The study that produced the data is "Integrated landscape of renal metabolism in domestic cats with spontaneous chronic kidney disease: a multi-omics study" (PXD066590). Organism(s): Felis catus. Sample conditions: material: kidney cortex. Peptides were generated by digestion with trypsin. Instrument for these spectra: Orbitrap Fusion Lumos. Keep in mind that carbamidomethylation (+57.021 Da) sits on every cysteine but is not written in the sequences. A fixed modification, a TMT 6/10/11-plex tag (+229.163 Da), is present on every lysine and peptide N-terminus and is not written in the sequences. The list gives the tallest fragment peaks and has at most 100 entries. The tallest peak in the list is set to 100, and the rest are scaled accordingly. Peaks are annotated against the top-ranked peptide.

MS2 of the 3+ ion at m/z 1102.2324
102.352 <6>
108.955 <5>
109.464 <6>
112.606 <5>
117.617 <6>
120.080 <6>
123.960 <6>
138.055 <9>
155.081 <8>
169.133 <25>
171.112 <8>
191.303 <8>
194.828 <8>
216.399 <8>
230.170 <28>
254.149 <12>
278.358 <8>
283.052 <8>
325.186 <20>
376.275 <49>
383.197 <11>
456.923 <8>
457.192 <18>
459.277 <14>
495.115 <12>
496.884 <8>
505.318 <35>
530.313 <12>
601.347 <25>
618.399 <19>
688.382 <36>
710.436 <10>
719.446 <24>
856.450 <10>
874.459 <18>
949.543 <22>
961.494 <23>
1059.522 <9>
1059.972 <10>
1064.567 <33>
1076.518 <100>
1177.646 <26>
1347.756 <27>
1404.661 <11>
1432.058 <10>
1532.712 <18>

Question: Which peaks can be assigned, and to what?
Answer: 376.28 is y1 +K | 505.32 is y2 +E | 618.40 is y3 +L | 719.45 is y4 +T | 949.54 is y6 +TE | 1064.57 is y7 +D | 1177.65 is y8 +L | 1347.76 is y10 +GI | 459.28 is b2 +TQ | 530.31 is b3 +A | 601.35 is b4 +A | 688.38 is b5 +S | 874.46 is b6 +W | 961.49 is b7 +S | 1076.52 is b8 +D | 1532.71 is b12 | 856.45 is b6-18 | 155.08 is internal GP | 171.11 is internal VA | 254.15 is internal GPV | 325.19 is internal GPVA | 457.19 is internal PTEE | 230.17 is tag ion

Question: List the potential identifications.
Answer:
1. TQAASWSDPTEETGPVAGILDTETLEK: 0.99

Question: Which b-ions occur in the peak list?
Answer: b2, b3, b4, b5, b6, b7, b8 and b12.

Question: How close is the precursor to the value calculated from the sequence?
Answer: Expected m/z 1102.2327; deviation -0.3 ppm.

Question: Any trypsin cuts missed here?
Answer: Missed cleavages: none.